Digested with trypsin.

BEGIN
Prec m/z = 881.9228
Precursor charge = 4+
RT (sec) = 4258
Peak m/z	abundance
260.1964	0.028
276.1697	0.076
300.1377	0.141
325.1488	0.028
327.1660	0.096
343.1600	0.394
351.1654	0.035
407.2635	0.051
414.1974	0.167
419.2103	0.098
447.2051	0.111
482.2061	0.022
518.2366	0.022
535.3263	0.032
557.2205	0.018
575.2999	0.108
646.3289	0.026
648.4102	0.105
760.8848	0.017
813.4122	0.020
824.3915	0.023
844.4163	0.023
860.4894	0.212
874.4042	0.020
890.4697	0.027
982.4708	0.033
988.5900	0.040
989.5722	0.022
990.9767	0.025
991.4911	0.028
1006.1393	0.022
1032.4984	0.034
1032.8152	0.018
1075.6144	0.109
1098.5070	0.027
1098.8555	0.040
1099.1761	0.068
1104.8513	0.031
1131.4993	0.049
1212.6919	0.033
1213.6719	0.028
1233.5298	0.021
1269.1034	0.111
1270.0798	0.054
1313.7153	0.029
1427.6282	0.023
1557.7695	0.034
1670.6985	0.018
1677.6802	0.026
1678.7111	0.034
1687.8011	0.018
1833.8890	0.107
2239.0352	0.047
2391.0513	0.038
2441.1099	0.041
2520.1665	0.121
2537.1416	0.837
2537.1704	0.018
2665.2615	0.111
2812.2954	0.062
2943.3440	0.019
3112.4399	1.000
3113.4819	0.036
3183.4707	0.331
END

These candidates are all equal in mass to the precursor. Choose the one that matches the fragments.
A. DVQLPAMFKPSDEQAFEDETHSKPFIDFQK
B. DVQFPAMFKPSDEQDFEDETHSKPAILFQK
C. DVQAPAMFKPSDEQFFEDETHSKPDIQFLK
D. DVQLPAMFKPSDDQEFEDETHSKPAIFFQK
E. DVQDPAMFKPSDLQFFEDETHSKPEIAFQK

(C)
Match counts for b and y ions: 2 for A, 3 for B, 20 for C, 2 for D and 2 for E.

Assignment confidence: 0.99
Fragment annotation: y2 (260.20), int. FK (276.17), int. PAM (300.14), b3-H2O (325.15), b3 (343.16), y3 (407.26), b4 (414.20), int. PAMF (447.21), y4 (535.33), int. PSDEQ (557.22), int. PAMFK (575.30), y5 (648.41), y7 (860.49), y16-NH3++ (982.47), y8 (988.59), y16++ (990.98), y9 (1075.61), y10 (1212.69), y21++ (1269.10), y11 (1313.72), y13 (1557.77), y15 (1833.89), y21-NH3 (2520.17), b22 (2537.14), y21 (2537.17), y22 (2665.26), y23 (2812.30), y24 (2943.34)